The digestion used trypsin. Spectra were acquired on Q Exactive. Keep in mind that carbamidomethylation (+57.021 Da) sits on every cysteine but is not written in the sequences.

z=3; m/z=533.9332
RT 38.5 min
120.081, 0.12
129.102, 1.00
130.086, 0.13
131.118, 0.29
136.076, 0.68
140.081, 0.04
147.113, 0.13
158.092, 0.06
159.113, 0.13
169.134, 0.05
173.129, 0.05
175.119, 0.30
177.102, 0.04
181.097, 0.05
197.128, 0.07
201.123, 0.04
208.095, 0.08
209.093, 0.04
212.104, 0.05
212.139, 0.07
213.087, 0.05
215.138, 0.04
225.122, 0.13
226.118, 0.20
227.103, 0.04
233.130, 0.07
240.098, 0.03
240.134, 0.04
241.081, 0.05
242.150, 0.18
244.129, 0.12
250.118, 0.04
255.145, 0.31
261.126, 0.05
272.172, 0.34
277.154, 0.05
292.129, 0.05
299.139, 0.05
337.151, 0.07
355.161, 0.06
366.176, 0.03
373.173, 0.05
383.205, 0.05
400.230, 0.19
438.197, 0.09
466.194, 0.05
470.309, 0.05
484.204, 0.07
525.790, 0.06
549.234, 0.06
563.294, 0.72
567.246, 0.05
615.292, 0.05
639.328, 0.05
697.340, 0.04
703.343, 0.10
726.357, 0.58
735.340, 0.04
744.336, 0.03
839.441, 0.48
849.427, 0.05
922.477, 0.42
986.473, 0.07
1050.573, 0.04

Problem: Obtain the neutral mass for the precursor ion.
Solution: First m/z − 1.00728, then × 3: 1598.778 Da.

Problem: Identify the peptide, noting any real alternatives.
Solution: LQEDKM(+15.99)LYYQPR (confident, 99%)

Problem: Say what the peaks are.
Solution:
136.076 immonium Y
158.092 y1-NH3
175.119 y1
225.122 b2-NH3
226.118 int QP
233.130 int M(+15.99)L-CO
242.150 b2
244.129 int DK
255.145 y2-NH3
261.126 int M(+15.99)L
272.172 y2
277.154 int LY
292.129 int YQ
355.161 int EDK-H2O
373.173 int EDK
383.205 y3-NH3
400.230 y3
563.294 y4
726.357 y5
735.340 y11-NH3²⁺
839.441 y6
922.477 y7-CH4SO
986.473 y7
1050.573 y8-CH4SO

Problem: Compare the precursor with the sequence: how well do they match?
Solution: The calculated m/z equals 533.9327; accordingly, the error equals +0.9 ppm.

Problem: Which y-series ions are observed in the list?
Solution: y1, y2, y3, y4, y5, y6 and y7.